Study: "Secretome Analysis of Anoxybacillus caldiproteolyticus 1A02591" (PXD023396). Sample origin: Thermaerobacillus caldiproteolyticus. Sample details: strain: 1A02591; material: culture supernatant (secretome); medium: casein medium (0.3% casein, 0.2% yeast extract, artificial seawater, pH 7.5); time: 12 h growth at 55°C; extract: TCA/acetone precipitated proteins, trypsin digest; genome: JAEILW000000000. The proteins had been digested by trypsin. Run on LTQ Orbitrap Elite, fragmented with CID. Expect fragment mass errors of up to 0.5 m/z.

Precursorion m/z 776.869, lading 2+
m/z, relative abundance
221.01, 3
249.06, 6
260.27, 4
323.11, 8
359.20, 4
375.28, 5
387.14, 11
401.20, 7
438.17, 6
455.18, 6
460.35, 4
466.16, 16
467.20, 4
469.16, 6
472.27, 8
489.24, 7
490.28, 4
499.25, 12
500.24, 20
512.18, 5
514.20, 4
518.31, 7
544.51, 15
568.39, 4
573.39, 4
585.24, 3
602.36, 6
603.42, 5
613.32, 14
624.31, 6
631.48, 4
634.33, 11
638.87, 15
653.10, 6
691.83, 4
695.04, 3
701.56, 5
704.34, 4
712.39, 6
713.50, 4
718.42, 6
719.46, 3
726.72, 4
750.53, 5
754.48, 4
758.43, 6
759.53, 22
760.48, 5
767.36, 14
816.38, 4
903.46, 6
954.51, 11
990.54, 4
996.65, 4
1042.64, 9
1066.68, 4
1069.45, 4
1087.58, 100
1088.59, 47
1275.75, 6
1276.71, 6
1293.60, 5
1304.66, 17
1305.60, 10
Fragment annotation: 260.27 -> y2 | 375.28 -> y3 | 489.24 -> y4 | 602.36 -> y5 | 701.56 -> y6 | 816.38 -> y7 | 903.46 -> y8 | 990.54 -> y9 | 1087.58 -> y10 | 544.51 -> y10²⁺ | 624.31 -> y11²⁺ | 1304.66 -> y12 | 249.06 -> b2 | 466.16 -> b4 | 1293.60 -> b12 | 472.27 -> y4-NH3 | 585.24 -> y5-NH3 | 221.01 -> a2 | 438.17 -> a4 | 467.20 -> b4 13C | 1088.59 -> y10 13C | 1305.60 -> y12 13C
Best hit: TFGC(cam)PSSDVINDLK
ID confidence: high, 99%
Modifications: carbamidomethylation on C4
Theoretical neutral mass: 1551.7239 Da
Source protein: Probable nitronate monooxygenase (HNR31_002950, A0A7V9Z8S3)
Location: 124-137
Organism: Thermaerobacillus caldiproteolyticus
Observed mass: 1551.723 Da
Termini: one end was not made by the enzyme